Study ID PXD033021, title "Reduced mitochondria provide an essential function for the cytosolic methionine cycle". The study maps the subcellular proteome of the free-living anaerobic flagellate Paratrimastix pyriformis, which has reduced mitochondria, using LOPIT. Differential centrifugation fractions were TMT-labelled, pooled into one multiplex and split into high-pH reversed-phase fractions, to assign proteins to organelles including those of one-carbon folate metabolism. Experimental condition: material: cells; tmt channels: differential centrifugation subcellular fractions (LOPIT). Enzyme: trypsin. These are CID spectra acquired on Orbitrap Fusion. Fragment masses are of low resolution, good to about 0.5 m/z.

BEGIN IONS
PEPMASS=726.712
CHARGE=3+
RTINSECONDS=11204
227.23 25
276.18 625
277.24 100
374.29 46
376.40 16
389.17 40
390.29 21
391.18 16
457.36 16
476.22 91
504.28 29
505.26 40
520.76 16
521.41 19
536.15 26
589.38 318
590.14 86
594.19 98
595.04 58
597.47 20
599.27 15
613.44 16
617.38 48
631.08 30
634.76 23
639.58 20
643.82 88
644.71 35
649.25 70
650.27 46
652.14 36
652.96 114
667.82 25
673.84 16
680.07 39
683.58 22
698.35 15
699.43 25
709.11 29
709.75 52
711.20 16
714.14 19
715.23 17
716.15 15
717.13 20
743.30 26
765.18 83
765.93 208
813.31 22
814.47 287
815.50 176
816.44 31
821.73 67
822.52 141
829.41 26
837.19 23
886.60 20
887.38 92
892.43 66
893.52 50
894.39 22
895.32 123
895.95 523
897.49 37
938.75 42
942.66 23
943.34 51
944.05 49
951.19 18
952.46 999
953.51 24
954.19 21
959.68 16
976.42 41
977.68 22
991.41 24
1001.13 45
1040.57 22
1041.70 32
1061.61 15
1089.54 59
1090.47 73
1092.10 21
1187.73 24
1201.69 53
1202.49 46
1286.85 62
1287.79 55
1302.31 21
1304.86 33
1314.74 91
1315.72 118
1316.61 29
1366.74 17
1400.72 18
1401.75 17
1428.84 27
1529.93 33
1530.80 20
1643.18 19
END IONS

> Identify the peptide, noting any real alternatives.
(tmt)-FVLPGAPEFVNEIM(ox)IPC(cam)
Confidence in the match: high, 99%

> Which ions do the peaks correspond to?
y_2 276.18
y_3 389.17
b_2 476.22
y_4 536.15
b_3 589.38
b_9++ 594.19
b_10++ 643.82
y_5 649.25
b_5 743.30
b_12++ 765.18
b_6 814.47
b_6 M+1 815.50
y_7 892.43
b_14++ 895.95
b_15++ 952.46
y_8 991.41
b_8 1040.57
b_9 1187.73
b_10 1286.85
b_10 M+1 1287.79
b_11 1400.72
b_11 M+1 1401.75
b_12 1529.93
b_12 M+1 1530.80

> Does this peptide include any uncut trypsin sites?
None were missed.